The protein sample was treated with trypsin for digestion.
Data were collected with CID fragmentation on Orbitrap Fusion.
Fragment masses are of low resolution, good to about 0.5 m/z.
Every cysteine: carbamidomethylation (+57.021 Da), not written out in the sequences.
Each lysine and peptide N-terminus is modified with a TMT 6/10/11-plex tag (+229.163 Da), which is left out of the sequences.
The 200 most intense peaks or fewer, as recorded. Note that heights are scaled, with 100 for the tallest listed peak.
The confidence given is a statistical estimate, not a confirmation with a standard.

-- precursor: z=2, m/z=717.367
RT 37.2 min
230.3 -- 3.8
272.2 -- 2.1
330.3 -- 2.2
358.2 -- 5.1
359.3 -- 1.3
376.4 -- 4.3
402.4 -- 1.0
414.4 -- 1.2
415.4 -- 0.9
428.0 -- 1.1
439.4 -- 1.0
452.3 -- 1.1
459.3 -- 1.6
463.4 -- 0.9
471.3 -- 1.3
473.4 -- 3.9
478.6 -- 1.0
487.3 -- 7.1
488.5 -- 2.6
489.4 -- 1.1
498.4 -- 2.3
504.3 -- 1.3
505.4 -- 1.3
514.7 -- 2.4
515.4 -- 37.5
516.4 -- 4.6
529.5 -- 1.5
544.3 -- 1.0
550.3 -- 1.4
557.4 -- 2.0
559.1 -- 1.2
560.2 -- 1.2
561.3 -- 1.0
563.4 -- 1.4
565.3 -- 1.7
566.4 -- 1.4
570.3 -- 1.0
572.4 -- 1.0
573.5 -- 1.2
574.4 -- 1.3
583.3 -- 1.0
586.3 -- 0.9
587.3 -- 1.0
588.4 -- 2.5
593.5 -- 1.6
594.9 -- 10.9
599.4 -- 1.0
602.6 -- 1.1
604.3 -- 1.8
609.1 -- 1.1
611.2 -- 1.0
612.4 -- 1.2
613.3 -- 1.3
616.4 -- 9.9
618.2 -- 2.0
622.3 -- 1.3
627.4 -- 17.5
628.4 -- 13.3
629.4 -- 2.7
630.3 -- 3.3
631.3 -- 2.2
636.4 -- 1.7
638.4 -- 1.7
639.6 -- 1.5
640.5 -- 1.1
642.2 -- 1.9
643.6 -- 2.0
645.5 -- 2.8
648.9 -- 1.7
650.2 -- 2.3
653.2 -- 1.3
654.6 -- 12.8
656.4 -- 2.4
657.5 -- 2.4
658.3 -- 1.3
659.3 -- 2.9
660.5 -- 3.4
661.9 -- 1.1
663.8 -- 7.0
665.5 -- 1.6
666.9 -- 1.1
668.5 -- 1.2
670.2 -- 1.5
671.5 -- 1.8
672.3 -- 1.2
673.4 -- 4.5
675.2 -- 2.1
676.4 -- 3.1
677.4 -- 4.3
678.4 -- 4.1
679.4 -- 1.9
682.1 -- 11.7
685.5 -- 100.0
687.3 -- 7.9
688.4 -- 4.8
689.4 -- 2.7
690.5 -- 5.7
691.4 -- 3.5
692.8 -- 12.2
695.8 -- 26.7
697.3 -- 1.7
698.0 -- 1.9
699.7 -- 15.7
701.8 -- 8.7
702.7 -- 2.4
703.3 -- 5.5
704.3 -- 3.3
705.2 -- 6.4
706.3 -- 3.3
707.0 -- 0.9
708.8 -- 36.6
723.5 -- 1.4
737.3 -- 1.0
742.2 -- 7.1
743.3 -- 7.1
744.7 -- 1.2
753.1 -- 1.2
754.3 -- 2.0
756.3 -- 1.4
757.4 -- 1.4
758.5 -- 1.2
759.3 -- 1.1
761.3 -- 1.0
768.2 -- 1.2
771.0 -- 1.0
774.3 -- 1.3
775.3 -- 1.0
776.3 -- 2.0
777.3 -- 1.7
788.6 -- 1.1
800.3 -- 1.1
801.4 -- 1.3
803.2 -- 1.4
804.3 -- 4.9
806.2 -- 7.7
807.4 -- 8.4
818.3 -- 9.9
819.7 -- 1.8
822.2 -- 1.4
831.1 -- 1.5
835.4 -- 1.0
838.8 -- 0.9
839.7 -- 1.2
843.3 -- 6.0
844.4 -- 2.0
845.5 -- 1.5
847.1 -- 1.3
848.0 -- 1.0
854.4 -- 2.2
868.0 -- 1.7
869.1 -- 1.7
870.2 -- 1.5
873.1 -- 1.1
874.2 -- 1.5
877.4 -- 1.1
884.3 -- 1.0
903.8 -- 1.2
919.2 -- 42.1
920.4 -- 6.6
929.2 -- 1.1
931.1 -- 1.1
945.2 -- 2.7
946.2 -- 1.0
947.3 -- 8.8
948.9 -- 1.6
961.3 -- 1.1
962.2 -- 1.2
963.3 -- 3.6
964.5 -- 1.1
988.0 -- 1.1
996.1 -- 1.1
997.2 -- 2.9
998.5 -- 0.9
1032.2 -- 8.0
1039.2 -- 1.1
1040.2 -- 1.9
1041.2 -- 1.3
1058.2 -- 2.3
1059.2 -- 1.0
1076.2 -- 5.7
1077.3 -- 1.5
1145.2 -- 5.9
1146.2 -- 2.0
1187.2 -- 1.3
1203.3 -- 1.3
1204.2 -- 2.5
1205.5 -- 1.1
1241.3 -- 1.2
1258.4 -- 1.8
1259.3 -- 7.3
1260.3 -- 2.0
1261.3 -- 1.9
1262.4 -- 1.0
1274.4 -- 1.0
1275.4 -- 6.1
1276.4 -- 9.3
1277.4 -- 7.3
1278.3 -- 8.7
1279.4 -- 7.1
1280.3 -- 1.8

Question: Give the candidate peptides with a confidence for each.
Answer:
1. QEEGMDLINR	secure, 99%

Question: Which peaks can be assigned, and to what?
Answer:
  515.4 y4
  630.3 y5
  818.3 y7
  947.3 y8
  1076.2 y9
  358.2 b1
  616.4 b3
  673.4 b4
  804.3 b5
  919.2 b6
  1032.2 b7
  1259.3 b9
  743.3 y6-H2O
  359.3 b1 isotope
  516.4 y4 isotope
  1077.3 y9 isotope
  1260.3 b9 isotope

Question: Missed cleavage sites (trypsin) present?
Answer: No missed cleavages.

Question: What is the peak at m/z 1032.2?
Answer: Assignment for m/z 1032.2: b7, i.e. the first 7 residues (QEEGMDL), charge 1+.